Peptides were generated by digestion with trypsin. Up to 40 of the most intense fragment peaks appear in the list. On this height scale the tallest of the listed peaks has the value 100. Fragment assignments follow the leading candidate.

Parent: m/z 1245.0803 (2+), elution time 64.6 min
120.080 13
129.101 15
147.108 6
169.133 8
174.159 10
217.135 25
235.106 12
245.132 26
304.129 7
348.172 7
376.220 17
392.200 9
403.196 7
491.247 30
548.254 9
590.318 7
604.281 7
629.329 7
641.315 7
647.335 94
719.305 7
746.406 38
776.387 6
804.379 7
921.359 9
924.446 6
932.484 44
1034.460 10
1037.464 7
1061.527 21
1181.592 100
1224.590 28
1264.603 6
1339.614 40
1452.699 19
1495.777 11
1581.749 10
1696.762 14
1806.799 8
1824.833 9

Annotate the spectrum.
- y3, 376.22
- y4, 491.25
- y5, 590.32
- y6, 647.34
- y7, 746.41
- y8, 932.48
- y9, 1061.53
- y10, 1224.59
- y11, 1339.61
- y12, 1452.70
- y13, 1581.75
- y14, 1696.76
- y15, 1824.83
- b2, 245.13
- b3, 392.20
- b9, 1037.46
- y1-H2O, 129.10
- y6-H2O, 629.33
- y10-NH3²⁺, 604.28
- b5-H2O, 548.25
- a2, 217.14
- int. FS, 235.11
- imm. F, 120.08

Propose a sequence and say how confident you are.
IMFSSVQDEIDYEWVGVDTQK [confident]

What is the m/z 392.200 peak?
m/z 392.200 is identified as b3, representing the first 3 residues (IMF), charge 1+.

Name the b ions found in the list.
b2, b3 and b9.

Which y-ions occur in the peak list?
y3, y4, y5, y6, y7, y8, y9, y10, y11, y12, y13, y14 and y15.